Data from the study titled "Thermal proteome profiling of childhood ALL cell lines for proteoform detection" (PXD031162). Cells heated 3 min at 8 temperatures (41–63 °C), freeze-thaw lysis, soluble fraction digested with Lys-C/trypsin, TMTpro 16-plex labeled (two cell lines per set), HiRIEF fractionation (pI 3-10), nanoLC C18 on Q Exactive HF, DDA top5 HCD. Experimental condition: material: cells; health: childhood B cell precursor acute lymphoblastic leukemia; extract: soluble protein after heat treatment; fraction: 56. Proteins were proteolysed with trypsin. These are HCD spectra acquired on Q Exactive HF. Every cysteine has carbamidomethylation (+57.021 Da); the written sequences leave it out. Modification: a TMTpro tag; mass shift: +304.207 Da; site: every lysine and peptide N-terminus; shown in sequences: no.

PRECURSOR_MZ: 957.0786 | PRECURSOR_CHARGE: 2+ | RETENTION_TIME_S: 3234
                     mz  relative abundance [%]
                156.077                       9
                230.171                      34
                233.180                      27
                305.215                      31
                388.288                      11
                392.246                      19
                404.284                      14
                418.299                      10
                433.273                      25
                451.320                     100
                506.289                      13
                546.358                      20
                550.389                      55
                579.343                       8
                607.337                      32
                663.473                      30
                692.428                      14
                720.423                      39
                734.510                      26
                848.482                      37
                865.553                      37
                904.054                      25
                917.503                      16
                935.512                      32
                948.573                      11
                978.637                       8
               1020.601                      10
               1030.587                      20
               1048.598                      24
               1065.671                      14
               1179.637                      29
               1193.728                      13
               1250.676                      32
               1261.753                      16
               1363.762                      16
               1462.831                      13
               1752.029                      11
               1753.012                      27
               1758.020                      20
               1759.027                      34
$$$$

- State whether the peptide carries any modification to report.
  Negative.

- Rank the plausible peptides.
  SNTIQSIMAIVK (0.99)

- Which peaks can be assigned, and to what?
  305.215 (tag ion), 392.246 (b(1)), 451.320 (y(1)), 506.289 (b(2)), 550.389 (y(2)), 579.343 (a(3)), 607.337 (b(3)), 663.473 (y(3)), 692.428 (a(4)), 720.423 (b(4)), 734.510 (y(4)), 848.482 (b(5)), 865.553 (y(5)), 917.503 (b(6)-H2O), 935.512 (b(6)), 978.637 (y(6)), 1020.601 (a(7)), 1030.587 (b(7)-H2O), 1048.598 (b(7)), 1065.671 (y(7)), 1179.637 (b(8)), 1193.728 (y(8)), 1250.676 (b(9)), 1363.762 (b(10)), 1462.831 (b(11))

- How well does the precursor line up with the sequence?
  +5.9 ppm, based on a calculated m/z of 957.0729.

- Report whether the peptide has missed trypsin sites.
  No, none.

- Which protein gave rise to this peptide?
  Guanine nucleotide-binding protein G(i) subunit alpha-2 (GNAI2, P04899), residues 75 to 86.